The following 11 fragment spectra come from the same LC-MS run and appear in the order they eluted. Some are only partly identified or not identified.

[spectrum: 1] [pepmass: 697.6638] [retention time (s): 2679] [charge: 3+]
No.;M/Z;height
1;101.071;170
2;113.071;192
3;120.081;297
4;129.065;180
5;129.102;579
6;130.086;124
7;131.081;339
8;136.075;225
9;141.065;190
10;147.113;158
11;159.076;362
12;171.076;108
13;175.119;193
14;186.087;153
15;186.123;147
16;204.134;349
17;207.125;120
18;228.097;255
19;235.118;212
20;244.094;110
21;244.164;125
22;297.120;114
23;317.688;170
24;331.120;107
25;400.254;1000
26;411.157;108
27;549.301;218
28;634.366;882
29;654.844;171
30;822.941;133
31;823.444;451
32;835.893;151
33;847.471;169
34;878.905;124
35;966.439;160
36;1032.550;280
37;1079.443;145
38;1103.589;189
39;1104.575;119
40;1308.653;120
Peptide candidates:
1) GTSSSSM[Oxidation]Q[Deamidated]GFAGQNVPHPVGK as its M+1 isotope	35%
2) GTSSSSM[Oxidation]QGFAGQNVPHPVGK as its M+2 isotope	30%
3) GTSSSSM[Oxidation]QGFAGQ[Deamidated]NVPHPVGK as its M+1 isotope	20%
Fragment assignments, assuming the first: 101.071 Imm-Q, 120.081 Imm-F, 129.065 int. AG, 129.102 y1-H2O, 130.086 y1-NH3, 131.081 a2, 141.065 b2-H2O, 147.113 y1, 159.076 b2, 186.087 int. GQ, 186.123 y2-H2O, 204.134 y2, 207.125 int. PH-CO, 228.097 b3-H2O, 235.118 int. PH, 317.688 y6^2+, 400.254 y4, 634.366 y6, 835.893 y16^2+, 847.471 y8, 966.439 y19^2+, 1032.550 y10, 1103.589 y11

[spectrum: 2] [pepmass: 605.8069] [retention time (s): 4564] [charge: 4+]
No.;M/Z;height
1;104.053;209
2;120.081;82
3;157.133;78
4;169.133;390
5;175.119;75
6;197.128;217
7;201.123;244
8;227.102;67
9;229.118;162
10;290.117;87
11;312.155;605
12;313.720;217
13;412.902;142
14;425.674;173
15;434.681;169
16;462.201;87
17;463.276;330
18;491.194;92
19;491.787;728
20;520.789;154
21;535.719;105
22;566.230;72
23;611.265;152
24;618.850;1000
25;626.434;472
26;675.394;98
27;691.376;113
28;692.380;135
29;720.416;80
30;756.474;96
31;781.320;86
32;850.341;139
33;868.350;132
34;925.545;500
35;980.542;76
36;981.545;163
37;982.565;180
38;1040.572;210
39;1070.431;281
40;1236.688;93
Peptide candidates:
1) N[Deamidated]GQHQSQSMAIPVDPSDPLLRK as its M+1 isotope	85%
Mods: deamidation on N1
Formula: C102H167N31O35S
Bond coverage: 8 of 21
Fragment assignments: 104.053 Imm-M, 169.133 int. PV-CO, 197.128 int. PV, 290.117 int. SMA, 312.155 int. PVD, 313.720 y5^2+, 412.902 y11^3+, 425.674 b8-H2O^2+, 434.681 b8^2+, 463.276 y8^2+, 491.194 b9-H2O^2+, 520.789 y9^2+, 535.719 b10^2+, 566.230 b5, 611.265 int. PVDPSD, 618.850 y11^2+, 626.434 y5, 675.394 y12^2+, 781.320 b7, 850.341 b8-H2O, 868.350 b8, 925.545 y8, 1040.572 y9, 1070.431 b10, 1236.688 y11

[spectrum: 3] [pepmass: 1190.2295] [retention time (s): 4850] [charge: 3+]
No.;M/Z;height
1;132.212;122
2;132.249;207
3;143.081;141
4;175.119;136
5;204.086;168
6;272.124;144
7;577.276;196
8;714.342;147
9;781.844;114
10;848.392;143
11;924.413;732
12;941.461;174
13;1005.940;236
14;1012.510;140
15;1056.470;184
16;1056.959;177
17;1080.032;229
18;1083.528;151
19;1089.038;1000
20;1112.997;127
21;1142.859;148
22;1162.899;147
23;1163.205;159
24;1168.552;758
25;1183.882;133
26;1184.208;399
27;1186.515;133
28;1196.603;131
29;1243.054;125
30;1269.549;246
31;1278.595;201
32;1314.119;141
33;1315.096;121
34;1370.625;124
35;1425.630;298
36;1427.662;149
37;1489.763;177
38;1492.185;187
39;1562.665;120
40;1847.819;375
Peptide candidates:
1) AAEANKENLAALM[Oxidation]ITYPSTHGVYEEGVDEIC[Carbamidomethyl]R as its M+1 isotope	99%
Mods: oxidation on M13 and carbamidomethylation on C31
Formula: C152H239N41O54S2
Bond coverage: 19 of 31
Fragment assignments: 143.081 b2, 175.119 y1, 272.124 b3, 577.276 y4, 714.342 b7, 781.844 y13^2+, 848.392 y7, 924.413 y16^2+, 941.461 b9, 1005.940 y17^2+, 1012.510 b10, 1056.470 y18^2+, 1083.528 b11, 1112.997 y19^2+, 1183.882 parent-H2O^3+, 1184.208 parent-NH3^3+, 1186.515 y20^2+, 1243.054 y21^2+, 1269.549 y10, 1278.595 y22^2+, 1314.119 y23^2+, 1370.625 y24^2+, 1425.630 y12, 1427.662 y25^2+, 1492.185 y26^2+, 1562.665 y13, 1847.819 y16

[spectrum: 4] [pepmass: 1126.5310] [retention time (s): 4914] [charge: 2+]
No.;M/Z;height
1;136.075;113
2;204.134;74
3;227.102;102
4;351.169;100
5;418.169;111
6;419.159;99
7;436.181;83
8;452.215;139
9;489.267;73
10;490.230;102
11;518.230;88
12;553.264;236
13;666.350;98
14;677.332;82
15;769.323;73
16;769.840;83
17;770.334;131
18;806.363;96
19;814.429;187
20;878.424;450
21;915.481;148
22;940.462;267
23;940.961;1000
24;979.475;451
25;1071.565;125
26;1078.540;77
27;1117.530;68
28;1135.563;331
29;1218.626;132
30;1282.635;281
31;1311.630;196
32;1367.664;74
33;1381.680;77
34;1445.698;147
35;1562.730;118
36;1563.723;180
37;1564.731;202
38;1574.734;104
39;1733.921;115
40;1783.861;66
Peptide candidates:
1) ISYGGAQEYFGVTPDITTM[Oxidation]GK as its M+1 isotope	99%
Mods: oxidation on M19
Formula: C100H151N23O34S
Bond coverage: 12 of 20
Fragment assignments: 136.075 Imm-Y, 204.134 y2, 351.169 y3, 452.215 y4, 489.267 y5-CH4SO, 553.264 y5, 666.350 y6, 677.332 b7, 806.363 b8, 814.429 y8-CH4SO, 878.424 y8, 915.481 y9-CH4SO, 979.475 y9, 1071.565 y11-CH4SO, 1078.540 y10, 1117.530 parent-NH3^2+, 1135.563 y11, 1218.626 y12-CH4SO, 1282.635 y12, 1445.698 y13, 1574.734 y14

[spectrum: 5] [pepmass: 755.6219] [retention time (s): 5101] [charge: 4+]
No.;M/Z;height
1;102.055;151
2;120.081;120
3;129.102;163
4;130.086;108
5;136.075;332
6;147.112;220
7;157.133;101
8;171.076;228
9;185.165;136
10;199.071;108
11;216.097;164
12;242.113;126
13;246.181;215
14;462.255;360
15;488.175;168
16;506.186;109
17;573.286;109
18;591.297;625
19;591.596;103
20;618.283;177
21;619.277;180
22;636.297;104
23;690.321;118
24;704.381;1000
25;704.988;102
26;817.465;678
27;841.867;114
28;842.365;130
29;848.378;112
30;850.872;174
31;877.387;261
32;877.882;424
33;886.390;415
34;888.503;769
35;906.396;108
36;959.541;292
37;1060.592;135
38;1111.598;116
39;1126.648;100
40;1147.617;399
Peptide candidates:
1) QSYSGLTESEGGFKDNAVSTAAILESEVK as its M+2 isotope	99%
Mods: none
Formula: C129H205N33O50
Bond coverage: 14 of 28
Fragment assignments: 102.055 Imm-E, 120.081 Imm-F, 129.102 y1-H2O, 130.086 y1-NH3, 136.075 Imm-Y, 147.112 y1, 199.071 b2-NH3, 216.097 b2, 246.181 y2, 462.255 y4, 506.186 b5-NH3, 573.286 y5-H2O, 591.297 y5, 618.283 b6-H2O, 619.277 b6-NH3, 636.297 b6, 704.381 y6, 817.465 y7, 841.867 b16-H2O^2+, 842.365 b16-NH3^2+, 848.378 b8-H2O, 850.872 b16^2+, 877.387 b17-H2O^2+, 877.882 b17-NH3^2+, 886.390 b17^2+, 888.503 y8, 959.541 y9, 1060.592 y10, 1147.617 y11

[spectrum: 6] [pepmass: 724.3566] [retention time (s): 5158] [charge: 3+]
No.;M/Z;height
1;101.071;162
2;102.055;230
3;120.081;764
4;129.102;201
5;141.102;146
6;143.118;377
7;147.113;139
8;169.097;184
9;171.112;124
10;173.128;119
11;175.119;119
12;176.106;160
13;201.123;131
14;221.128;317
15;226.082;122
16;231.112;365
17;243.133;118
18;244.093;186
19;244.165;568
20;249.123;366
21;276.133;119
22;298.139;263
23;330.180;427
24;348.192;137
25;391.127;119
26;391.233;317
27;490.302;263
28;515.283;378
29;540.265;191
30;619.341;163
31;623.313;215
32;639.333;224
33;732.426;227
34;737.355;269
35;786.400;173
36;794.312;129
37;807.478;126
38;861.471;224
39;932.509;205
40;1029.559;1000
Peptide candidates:
1) FTVFQQM[Oxidation]NEPAEIEVFPK as its M+1 isotope	98%
Mods: oxidation on M7
Formula: C100H148N22O30S
Bond coverage: 12 of 17
Fragment assignments: 101.071 Imm-Q, 102.055 Imm-E, 120.081 Imm-F, 129.102 y1-H2O, 141.102 int. PA-CO, 147.113 y1, 169.097 int. PA, 173.128 int. TV-CO, 201.123 int. TV, 221.128 a2, 226.082 int. NE-H2O, 231.112 b2-H2O, 243.133 int. EI, 244.093 int. NE, 244.165 y2, 249.123 b2, 276.133 int. FQ, 298.139 int. EPA, 330.180 b3-H2O, 348.192 b3, 391.127 int. M[Oxidation]NE, 391.233 y3, 490.302 y4, 515.283 y9^2+, 540.265 int. PAEIE, 619.341 y5, 623.313 b5, 639.333 int. PAEIEV, 732.426 y6, 861.471 y7, 932.509 y8, 1029.559 y9

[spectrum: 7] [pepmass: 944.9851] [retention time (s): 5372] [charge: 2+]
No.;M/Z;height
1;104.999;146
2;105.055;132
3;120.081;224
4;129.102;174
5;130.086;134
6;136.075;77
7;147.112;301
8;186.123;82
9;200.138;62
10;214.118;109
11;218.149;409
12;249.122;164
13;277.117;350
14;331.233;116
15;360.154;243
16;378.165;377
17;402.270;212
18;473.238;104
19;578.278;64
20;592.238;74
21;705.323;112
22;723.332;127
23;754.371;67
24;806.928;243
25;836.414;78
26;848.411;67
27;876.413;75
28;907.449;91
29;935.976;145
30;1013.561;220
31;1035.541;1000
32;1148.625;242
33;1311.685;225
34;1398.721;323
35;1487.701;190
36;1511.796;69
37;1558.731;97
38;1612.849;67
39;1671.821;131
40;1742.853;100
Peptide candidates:
1) FETLSYLPALSQDALAK with a sodium ion in place of a proton (+21.982 Da); the site is not settled	90%
Fragment assignments: 120.081 Imm-F, 129.102 y1-H2O, 130.086 y1-NH3, 136.075 Imm-Y, 147.112 y1, 200.138 y2-H2O, 218.149 y2, 249.122 a2, 277.117 b2, 331.233 y3, 360.154 b3-H2O, 378.165 b3, 402.270 y4, 473.238 b4-H2O, 578.278 b5, 723.332 b6-H2O, 754.371 y7, 806.928 y15^2+, 836.414 b7-H2O, 935.976 parent-H2O^2+, 1035.541 y10, 1148.625 y11, 1311.685 y12, 1398.721 y13, 1487.701 b13, 1511.796 y14, 1558.731 b14, 1612.849 y15, 1671.821 b15, 1742.853 b16

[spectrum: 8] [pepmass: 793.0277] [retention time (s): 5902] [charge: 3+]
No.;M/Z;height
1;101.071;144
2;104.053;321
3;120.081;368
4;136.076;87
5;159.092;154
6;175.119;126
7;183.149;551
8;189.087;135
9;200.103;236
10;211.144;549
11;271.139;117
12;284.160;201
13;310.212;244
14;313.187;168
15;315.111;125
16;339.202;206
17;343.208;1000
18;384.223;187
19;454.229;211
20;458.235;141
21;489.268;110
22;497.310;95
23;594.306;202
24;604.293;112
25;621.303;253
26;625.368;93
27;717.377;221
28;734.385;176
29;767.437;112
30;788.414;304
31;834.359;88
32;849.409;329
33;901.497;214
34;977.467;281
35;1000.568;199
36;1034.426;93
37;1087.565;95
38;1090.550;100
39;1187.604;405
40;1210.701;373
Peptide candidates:
1) ESDWGFTSFMPLQDLYDPAR as its M+2 isotope	90%
Mods: none
Formula: C108H151N25O34S
Bond coverage: 9 of 19
Fragment assignments: 101.071 Imm-Q, 104.053 Imm-M, 120.081 Imm-F, 136.076 Imm-Y, 159.092 Imm-W, 175.119 y1, 183.149 int. PL-CO, 189.087 a2, 211.144 int. PL, 339.202 int. PLQ, 343.208 y3, 454.229 int. PLQD, 458.235 y4, 594.306 y10^2+, 621.303 y5, 734.385 y6, 849.409 y7, 977.467 y8, 1090.550 y9, 1187.604 y10

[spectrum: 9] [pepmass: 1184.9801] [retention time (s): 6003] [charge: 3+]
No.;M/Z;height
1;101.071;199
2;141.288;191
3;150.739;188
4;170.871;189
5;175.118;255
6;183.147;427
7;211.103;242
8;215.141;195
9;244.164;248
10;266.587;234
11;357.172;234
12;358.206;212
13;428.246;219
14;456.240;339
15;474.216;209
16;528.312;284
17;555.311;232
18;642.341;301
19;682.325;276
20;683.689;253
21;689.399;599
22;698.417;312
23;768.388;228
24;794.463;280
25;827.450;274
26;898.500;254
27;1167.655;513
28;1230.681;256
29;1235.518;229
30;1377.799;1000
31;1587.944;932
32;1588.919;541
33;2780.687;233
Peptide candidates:
1) LENVVSPTPADIDIANSVEPLPIGVIAEGLGLNPK as its M+1 isotope	90%
Mods: none
Formula: C159H263N39O52
Bond coverage: 13 of 34
Fragment assignments: 215.141 a2, 244.164 y2, 357.172 b3, 358.206 y3, 428.246 a4, 456.240 b4, 528.312 y5, 555.311 b5, 642.341 b6, 689.399 y14^2+, 698.417 y7, 794.463 y16^2+, 827.450 y8, 898.500 y9, 1167.655 y12, 1377.799 y14, 1587.944 y16

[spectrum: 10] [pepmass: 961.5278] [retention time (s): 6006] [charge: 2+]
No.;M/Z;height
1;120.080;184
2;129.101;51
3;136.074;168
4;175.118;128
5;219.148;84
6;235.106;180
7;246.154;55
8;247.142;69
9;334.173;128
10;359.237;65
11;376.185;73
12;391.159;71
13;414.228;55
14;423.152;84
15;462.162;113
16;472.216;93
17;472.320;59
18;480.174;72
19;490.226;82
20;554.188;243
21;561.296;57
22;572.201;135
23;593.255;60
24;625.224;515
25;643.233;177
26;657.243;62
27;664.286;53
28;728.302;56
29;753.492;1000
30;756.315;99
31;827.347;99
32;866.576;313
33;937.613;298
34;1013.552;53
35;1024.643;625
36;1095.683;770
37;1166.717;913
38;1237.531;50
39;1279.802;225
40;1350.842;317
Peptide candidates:
1) YAVC[Trioxidation]SALAASAIPALLLAR	90%
Mods: trioxidation on C4
Formula: C85H144N22O26S
Precursor mass error: +3.5 ppm
Bond coverage: 14 of 18
Fragment assignments: 136.074 Imm-Y, 175.118 y1, 235.106 b2, 246.154 y2, 334.173 b3, 359.237 y3, 423.152 int. C[Trioxidation]SAL, 472.320 y4, 554.188 b5-H2O, 572.201 b5, 625.224 b6-H2O, 643.233 b6, 753.492 y7, 756.315 b7, 827.347 b8, 866.576 y8, 937.613 y9, 1024.643 y10, 1095.683 y11, 1166.717 y12, 1279.802 y13, 1350.842 y14

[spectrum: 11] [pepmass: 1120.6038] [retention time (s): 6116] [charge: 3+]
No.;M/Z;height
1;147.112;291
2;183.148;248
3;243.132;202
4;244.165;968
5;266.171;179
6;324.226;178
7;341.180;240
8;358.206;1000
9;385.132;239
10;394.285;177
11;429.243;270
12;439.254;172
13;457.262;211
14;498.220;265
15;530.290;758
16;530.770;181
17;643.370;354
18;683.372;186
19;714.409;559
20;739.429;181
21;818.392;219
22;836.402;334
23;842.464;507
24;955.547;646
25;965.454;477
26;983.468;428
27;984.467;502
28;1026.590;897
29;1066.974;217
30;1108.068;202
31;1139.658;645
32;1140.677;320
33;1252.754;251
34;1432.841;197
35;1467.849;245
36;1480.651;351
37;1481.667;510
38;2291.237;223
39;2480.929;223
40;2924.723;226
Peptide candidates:
1) ELLTSYEFPGDDIPIISGSALLALQALTANPK as its M+2 isotope	99%
Mods: none
Formula: C153H245N35O49
Bond coverage: 17 of 31
Fragment assignments: 147.112 y1, 243.132 b2, 244.165 y2, 324.226 int. IPI, 341.180 y3-NH3, 358.206 y3, 385.132 int. PGDD, 429.243 y4, 439.254 b4-H2O, 457.262 b4, 530.290 y5, 643.370 y6, 714.409 y7, 818.392 b7-H2O, 836.402 b7, 842.464 y8, 955.547 y9, 965.454 b8-H2O, 983.468 b8, 984.467 b8 M+1, 1026.590 y10, 1139.658 y11, 1252.754 y12, 1467.849 y15

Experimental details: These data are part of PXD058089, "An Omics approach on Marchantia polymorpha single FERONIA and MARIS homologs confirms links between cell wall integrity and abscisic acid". Derived from Marchantia polymorpha. The sample: run type: fraction series; material: thallus with rhizoids; pooled conditions: Tak-1, Tak-2, Mpfer-1, Mpmri-1; extract: strong cation exchange fractionation; fraction: SCX fraction 7. Cleaved with trypsin. The spectra come from Q Exactive Plus, and fragmentation was by HCD.